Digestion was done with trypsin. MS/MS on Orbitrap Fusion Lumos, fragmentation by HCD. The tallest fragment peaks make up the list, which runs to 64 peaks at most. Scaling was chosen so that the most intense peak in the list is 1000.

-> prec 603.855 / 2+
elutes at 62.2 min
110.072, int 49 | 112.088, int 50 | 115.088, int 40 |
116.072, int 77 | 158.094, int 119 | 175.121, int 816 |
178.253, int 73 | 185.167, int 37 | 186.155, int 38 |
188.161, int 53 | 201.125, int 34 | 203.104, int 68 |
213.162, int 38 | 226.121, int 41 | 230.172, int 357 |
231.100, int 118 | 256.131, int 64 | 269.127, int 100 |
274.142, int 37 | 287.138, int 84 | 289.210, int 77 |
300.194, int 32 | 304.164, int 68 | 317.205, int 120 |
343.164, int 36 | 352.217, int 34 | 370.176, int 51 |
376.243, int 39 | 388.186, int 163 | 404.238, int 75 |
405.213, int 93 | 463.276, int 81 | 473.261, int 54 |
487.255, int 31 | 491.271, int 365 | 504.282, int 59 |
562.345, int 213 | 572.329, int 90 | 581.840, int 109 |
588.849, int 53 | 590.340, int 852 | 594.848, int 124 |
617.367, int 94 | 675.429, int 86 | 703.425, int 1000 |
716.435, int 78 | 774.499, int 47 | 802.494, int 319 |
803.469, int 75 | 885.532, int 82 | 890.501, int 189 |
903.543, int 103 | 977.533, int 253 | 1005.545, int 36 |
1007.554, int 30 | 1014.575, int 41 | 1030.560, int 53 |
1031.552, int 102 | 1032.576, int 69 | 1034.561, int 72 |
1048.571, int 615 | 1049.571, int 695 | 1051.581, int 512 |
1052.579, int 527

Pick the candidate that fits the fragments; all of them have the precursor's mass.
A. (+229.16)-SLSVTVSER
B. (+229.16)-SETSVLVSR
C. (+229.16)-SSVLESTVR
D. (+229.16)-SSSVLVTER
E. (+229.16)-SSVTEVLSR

D - (+229.16)-SSSVLVTER. b and y ions matched: 6 for A, 4 for B, 6 for C, 15 for D and 6 for E.

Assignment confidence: 99%
Assigned peaks: immonium R-NH3 at 112.088, y1-NH3+ at 158.094, y1+ at 175.121, VL-CO internal at 185.167, VT internal at 201.125, TE-CO internal at 203.104, VL internal at 213.162, cleaved tag at 230.172, TE internal at 231.100, SSV-H2O internal at 256.131, SSV internal at 274.142, y2-NH3+ at 287.138, a1+ at 289.210, SVL internal at 300.194, y2+ at 304.164, b1+ at 317.205, a2+ at 376.243, y3-NH3+ at 388.186, b2+ at 404.238, y3+ at 405.213, a3+ at 463.276, b3-H2O+ at 473.261, y4-NH3+ at 487.255, b3+ at 491.271, y4+ at 504.282, a4+ at 562.345, b4-H2O+ at 572.329, b4+ at 590.340, parent-H2O++ at 594.848, y5+ at 617.367, a5+ at 675.429, b5+ at 703.425, y6+ at 716.435, a6+ at 774.499, b6+ at 802.494, y7+ at 803.469, b7-H2O+ at 885.532, y8+ at 890.501, b7+ at 903.543, b8-H2O+ at 1014.575